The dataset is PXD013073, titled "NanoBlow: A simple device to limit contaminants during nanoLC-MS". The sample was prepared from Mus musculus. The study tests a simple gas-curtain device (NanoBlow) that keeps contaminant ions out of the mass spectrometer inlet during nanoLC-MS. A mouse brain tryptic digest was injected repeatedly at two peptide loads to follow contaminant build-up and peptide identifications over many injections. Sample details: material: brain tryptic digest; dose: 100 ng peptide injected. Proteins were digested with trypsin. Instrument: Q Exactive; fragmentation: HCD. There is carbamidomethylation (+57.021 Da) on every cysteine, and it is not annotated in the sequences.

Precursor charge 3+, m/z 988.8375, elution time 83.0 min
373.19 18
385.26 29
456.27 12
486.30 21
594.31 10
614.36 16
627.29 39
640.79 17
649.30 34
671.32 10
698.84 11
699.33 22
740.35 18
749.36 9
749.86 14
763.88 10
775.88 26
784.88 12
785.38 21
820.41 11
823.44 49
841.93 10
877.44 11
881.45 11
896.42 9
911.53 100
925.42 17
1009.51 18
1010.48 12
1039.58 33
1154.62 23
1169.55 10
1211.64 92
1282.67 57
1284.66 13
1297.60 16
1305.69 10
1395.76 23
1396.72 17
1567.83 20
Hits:
1. FGGEHVPNSPFQVTALAGDQPTVQTPLR as its M+1 isotope - 0.90
PTMs: none
Bonds covered: 15 of 27
From protein: Filamin-A (Flna, Q8BTM8)
Residues: 1726-1753
Organism: Mus musculus
Residues whose order the peaks leave open: F1-V6, P7-S9, P10-F11, P21-V23, P26-R28
Interpreted peaks: 911.53: y8 | 1211.64: y11 | 1282.67: y12 | 627.29: b6 | 649.30: b12^2 | 1039.58: y9 | 385.26: y3 | 775.88: b15-18^2 | 1154.62: y10 | 1395.76: y13 | 699.33: b13^2 iso1 | 785.38: b15^2 iso1 | 486.30: y4 | 1567.83: y15 | 740.35: b14-18^2 | 373.19: int. PFQ | 925.42: b9 | 640.79: b12-17^2 | 1297.60: b12 | 614.36: y5 | 749.86: b14^2 iso1 | 784.88: b15^2 | 456.27: y8^2 | 698.84: b13^2 | 1169.55: b11 | 671.32: int. PNSPFQ | 749.36: b14^2